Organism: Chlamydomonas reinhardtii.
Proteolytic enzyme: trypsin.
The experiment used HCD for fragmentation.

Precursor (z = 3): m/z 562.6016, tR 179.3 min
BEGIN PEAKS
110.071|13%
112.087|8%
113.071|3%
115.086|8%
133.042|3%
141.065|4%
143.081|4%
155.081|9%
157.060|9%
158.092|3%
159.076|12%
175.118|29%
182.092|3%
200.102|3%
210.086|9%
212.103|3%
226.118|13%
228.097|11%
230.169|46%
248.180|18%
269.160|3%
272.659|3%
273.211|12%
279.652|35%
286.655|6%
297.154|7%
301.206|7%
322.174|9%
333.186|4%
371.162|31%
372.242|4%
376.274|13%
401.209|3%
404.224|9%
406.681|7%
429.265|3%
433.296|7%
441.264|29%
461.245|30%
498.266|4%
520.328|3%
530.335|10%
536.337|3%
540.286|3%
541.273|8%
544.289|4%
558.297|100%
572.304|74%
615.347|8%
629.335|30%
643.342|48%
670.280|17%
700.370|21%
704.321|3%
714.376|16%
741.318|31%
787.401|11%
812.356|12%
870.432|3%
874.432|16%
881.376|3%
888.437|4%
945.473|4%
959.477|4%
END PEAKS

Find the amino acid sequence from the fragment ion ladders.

Neutral mass 1684.783 Da (precursor m/z 562.6016, 3+).

y series, C-terminal residue first, counted from water plus a proton (19.018):
y1 175.118: +156.100 = R
y3 333.186: +158.068 = a gap (could be A + S, or G + T, in either order)
y4 404.224: +71.038 = A
y5 461.245: +57.021 = G
y6 558.297: +97.052 = P
y7 629.335: +71.038 = A
y8 700.370: +71.035 = A
y9 787.401: +87.031 = S
y10 874.432: +87.031 = S
y11 945.473: +71.041 = A
From the end of the y ladder to the whole peptide (MH+): 740.32 = unidentified residues

b ladder, read from the N-terminal end, beginning with a proton (1.007):
b1 301.206: +300.199 = A with the terminal +229.16
b2 372.242: +71.036 = A
b(n) 670.280: +298.038 = unidentified residues
b(n) 741.318: +71.038 = A
b(n) 812.356: +71.038 = A

Combined: [TMT6plex]-AA[298.038 Da]AASSAAPGA[158.068 Da]R. These steps give only the mass of each gap.

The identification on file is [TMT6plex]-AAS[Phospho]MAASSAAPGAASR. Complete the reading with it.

298.038 = S[Phospho]M (calculated 298.039)
158.068 = AS (calculated 158.069)
Peptide mass: 1684.781 Da (calculated).

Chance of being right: 0.99
Identified fragments: 112.09 imm R-NH3, 115.09 AA-CO internal, 141.07 AS-H2O internal, 143.08 AA internal, 155.08 PG internal, 158.09 y1-NH3, 159.08 AS internal, 175.12 y1, 200.10 GAA internal, 226.12 APG internal, 230.17 cleaved tag, 273.21 a1, 279.65 y6++, 297.15 AAPG internal, 301.21 b1, 333.19 y3, 372.24 b2, 404.22 y4, 441.26 b3-H3PO4, 461.25 y5, 540.29 y6-H2O, 541.27 y6-NH3, 558.30 y6, 572.30 b4-H3PO4, 629.34 y7, 643.34 b5-H3PO4, 670.28 b4, 700.37 y8, 714.38 b6-H3PO4, 741.32 b5, 787.40 y9, 812.36 b6, 874.43 y10, 881.38 b7-H2O, 888.44 b8-H3PO4, 945.47 y11, 959.48 b9-H3PO4